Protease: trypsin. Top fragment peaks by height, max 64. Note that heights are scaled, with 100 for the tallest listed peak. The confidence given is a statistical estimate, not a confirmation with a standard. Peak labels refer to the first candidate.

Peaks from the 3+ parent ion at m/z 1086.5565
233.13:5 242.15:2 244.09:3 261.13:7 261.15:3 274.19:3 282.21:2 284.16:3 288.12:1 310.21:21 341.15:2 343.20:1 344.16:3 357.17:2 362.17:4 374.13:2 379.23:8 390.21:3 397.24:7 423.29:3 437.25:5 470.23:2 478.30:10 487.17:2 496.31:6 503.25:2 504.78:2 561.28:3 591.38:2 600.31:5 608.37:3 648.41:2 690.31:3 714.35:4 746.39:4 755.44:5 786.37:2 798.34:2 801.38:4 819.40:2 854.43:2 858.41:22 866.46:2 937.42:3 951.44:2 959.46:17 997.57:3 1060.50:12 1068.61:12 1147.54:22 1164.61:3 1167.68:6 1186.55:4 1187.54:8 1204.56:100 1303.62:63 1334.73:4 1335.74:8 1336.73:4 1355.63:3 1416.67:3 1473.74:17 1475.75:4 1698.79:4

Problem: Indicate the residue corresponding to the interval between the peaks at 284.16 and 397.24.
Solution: The difference is 113.08, which corresponds to leucine or isoleucine (L/I), residue mass 113.08.

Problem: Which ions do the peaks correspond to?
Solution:
- internal-DQ, 244.09
- y(2)+, 274.19
- b(3)+, 284.16
- internal-VPL, 310.21
- b(4)-H2O+, 379.23
- b(4)+, 397.24
- internal-PLVI, 423.29
- y(3)+, 437.25
- b(5)-H2O+, 478.30
- b(5)+, 496.31
- b(6)-H2O+, 591.38
- y(4)+, 600.31
- internal-PLVIGQ, 608.37
- b(7)-H2O+, 648.41
- y(5)+, 714.35
- y(6)+, 801.38
- y(7)+, 858.41
- y(8)+, 959.46
- y(9)+, 1060.50
- y(10)+, 1147.54
- y(11)-H2O+, 1186.55
- y(11)-NH3+, 1187.54
- y(11)+, 1204.56
- y(12)+, 1303.62
- y(14)+, 1473.74

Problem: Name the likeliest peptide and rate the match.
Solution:
* SVPLVIGQFLEAVDQSTGIVGSTTGSNYYVR (near certain)

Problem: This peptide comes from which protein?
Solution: 26S proteasome regulatory subunit 6B (G4V9B5), residues 81 to 111; the same sequence is also encoded elsewhere (other genes: 1).